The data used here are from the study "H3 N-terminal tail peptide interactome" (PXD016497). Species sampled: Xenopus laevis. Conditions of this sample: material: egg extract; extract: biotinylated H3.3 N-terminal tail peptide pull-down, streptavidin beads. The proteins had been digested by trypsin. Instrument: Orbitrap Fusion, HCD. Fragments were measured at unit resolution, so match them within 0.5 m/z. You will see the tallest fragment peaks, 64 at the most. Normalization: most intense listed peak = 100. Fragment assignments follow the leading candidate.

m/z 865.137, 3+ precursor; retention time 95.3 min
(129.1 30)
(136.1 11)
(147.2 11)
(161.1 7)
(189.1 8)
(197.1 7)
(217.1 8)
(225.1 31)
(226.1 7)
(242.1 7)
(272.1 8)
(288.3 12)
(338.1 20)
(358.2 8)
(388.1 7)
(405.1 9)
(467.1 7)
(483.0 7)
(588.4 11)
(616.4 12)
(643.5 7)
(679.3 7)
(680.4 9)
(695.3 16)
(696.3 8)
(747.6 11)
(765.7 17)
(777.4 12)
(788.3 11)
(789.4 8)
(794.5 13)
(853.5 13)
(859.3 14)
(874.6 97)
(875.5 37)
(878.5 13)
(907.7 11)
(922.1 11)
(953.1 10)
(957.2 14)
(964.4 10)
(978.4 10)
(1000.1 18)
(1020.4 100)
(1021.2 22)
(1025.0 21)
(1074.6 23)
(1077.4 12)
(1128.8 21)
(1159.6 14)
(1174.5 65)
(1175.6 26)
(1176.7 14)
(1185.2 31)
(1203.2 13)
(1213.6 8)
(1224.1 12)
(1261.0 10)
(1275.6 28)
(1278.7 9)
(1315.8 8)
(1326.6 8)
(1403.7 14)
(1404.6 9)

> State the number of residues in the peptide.
Residue count: 23.

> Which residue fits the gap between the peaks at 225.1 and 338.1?
Spacing 113.0 -> leucine or isoleucine (L/I), residue mass 113.1.

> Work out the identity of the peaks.
288.3 = y2; 616.4 = y5; 878.5 = y7; 1077.4 = y9; 1174.5 = y10; 1275.6 = y11; 1403.7 = y12; 1000.1 = y18++; 1128.8 = y20++; 1185.2 = y21++; 225.1 = b2; 338.1 = b3; 467.1 = b4; 695.3 = b6; 964.4 = b9; 483.0 = b9++; 1025.0 = b19++; 197.1 = a2; 794.5 = b7 or b15++; 859.3 = precursor-H2O+++; 696.3 = b6 isotope; 1175.6 = y10 isotope; 1404.6 = y12 isotope

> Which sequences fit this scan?
1. SHLEEVVLGLLKTPAQFDAQELR (very strong)